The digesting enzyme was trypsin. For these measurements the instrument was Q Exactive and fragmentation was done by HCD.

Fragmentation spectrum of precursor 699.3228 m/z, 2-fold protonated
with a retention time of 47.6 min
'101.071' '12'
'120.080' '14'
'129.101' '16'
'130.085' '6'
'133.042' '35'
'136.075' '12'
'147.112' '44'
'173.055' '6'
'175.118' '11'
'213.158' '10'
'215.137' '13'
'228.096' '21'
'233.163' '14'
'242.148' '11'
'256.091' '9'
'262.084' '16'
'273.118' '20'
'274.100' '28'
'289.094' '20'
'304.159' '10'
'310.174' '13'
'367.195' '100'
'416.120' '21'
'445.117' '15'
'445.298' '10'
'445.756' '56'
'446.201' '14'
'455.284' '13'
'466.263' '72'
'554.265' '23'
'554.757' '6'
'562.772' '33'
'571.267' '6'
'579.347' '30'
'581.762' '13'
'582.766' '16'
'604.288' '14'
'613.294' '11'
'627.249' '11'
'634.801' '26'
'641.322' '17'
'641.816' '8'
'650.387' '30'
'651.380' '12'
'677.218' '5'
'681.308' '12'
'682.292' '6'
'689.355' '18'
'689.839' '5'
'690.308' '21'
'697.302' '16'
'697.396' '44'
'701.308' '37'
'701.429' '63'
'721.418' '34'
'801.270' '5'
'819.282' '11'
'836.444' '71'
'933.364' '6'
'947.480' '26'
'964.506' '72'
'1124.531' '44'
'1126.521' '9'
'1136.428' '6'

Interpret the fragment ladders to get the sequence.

The neutral mass of the precursor (m/z 699.3228, 2+) is 1396.631 Da.

Stepping through the y ions from the C-terminus, beginning from water plus a proton (19.018):
y1 147.112: +128.094 = K
y2 310.174: +163.062 = Y
y3 367.195: +57.021 = G
y4 466.263: +99.068 = V
y5 579.347: +113.084 = L/I
y6 650.387: +71.040 = A
y7 721.418: +71.031 = A
y8 836.444: +115.026 = D
y9 964.506: +128.062 = Q
y10 1124.531: +160.025 = C(+57.02)
MH+ minus the last y ion: 273.11 = a gap that could be C(+57.02) + L/I, or S + W

b series, read from the N-terminus, beginning at a proton (1.007):
b2 173.055: +172.048 = a gap that could be D + G
b3 274.100: +101.045 = T
b? 677.218: +403.118 = a gap, not read here
b? 819.282: +142.064 = possibly A + A

Combined: <172.048>TC(cam)QDAALVGYK. These steps give only the mass of each gap. Read L as L or I.

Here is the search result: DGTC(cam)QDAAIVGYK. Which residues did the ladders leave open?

DG accounts for the 172.048 gap (calc. 172.048).
The peptide's calculated mass is 1396.629 Da.

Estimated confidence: 0.99
Assignments: {"101.071": "imm(Q)", "129.101": "y_1-H2O", "130.085": "y_1-NH3", "133.042": "imm(C(cam))", "136.075": "imm(Y)", "147.112": "y_1", "173.055": "b_2", "213.158": "internal IV", "256.091": "b_3-H2O", "262.084": "internal TC(cam)", "274.100": "b_3", "289.094": "internal C(cam)Q", "310.174": "y_2", "367.195": "y_3", "416.120": "b_4-H2O", "466.263": "y_4", "554.265": "y_10-NH3^2+", "562.772": "y_10^2+", "579.347": "y_5", "604.288": "y_11-H2O^2+", "613.294": "y_11^2+", "641.816": "y_12^2+", "650.387": "y_6", "677.218": "b_6", "690.308": "parent-H2O^2+", "721.418": "y_7", "801.270": "b_8-H2O", "819.282": "b_8", "836.444": "y_8", "947.480": "y_9-NH3", "964.506": "y_9", "1124.531": "y_10"}